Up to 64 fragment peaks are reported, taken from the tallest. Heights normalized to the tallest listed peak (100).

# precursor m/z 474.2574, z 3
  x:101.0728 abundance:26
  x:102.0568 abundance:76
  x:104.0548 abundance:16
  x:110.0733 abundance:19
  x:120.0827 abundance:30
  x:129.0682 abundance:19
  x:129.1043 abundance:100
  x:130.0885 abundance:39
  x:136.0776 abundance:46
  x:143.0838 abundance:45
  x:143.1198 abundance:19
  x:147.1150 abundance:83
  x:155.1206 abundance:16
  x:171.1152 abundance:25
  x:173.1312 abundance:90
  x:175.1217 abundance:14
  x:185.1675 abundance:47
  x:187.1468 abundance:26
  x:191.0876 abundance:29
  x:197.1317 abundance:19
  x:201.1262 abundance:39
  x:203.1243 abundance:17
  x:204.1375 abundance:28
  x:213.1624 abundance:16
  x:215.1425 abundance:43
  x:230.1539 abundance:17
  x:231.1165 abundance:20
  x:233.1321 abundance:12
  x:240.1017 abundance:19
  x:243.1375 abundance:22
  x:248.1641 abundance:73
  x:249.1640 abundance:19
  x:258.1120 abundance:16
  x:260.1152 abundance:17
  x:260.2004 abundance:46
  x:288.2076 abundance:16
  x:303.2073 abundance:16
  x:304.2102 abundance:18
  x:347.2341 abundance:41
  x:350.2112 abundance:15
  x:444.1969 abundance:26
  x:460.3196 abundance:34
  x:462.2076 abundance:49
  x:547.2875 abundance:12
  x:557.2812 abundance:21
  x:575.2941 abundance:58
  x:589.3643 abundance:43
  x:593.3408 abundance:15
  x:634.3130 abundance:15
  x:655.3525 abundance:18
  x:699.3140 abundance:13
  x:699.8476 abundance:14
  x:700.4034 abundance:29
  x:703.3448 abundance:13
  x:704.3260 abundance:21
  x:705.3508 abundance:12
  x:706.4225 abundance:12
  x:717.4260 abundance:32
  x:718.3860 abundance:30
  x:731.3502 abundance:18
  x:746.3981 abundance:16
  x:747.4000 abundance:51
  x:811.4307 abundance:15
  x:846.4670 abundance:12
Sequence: KMDSLEQELVTK [99%]
Mods: none | Formula: C60H105N15O22S | Calculated monoisotopic mass: 1419.7279 Da | Precursor error: +15.8 ppm | Share of listed intensity explained: 42% | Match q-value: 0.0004 | Species: Carnobacterium divergens | Neutral mass: 1419.750 Da | Order taken from the database: K1-S4
Peak labels: 147.1150 [y1], 248.1641 [y2], 347.2341 [y3], 460.3196 [y4], 589.3643 [y5], 717.4260 [y6], 846.4670 [y7], 462.2076 [b4], 575.2941 [b5], 129.1043 [y1-18], 130.0885 [y1-17], 230.1539 [y2-18], 700.4034 [y6-17], 350.2112 [y6-18^2], 444.1969 [b4-18], 557.2812 [b5-18], 101.0728 [immonium Q], 102.0568 [immonium E], 104.0548 [immonium M]

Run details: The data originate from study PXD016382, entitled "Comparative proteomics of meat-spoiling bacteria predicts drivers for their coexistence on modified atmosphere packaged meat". Peptides were generated by digestion with trypsin. Setup: Q Exactive HF-X, HCD.